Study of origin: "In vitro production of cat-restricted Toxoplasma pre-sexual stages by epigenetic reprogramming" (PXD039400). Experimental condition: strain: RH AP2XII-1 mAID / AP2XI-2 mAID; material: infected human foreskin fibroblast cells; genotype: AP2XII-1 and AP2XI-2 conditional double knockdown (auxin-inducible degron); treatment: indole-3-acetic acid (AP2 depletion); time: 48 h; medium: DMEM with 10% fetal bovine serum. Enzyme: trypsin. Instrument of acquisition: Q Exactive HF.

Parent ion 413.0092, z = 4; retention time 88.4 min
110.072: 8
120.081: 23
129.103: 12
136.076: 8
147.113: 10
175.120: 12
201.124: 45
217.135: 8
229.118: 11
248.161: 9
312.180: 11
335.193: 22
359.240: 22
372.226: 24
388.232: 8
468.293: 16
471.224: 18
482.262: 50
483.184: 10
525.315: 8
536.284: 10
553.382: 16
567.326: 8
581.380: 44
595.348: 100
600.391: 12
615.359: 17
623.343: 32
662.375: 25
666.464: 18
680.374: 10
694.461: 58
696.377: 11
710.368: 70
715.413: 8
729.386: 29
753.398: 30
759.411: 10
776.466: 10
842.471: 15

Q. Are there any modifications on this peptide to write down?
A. No, none to report.

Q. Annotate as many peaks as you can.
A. 694.461 (b6); 581.380 (b5); 729.386 (y7); 372.226 (y4); 666.464 (a6); 553.382 (a5); 468.293 (b4); 842.471 (y8); 129.103 (y1-H2O); 147.113 (y1)

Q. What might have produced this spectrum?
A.
1. ITRPLLLLNDKPAGK [firm, 99%]

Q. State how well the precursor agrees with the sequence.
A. By calculation the m/z is 413.0082, which means an error of +2.5 ppm.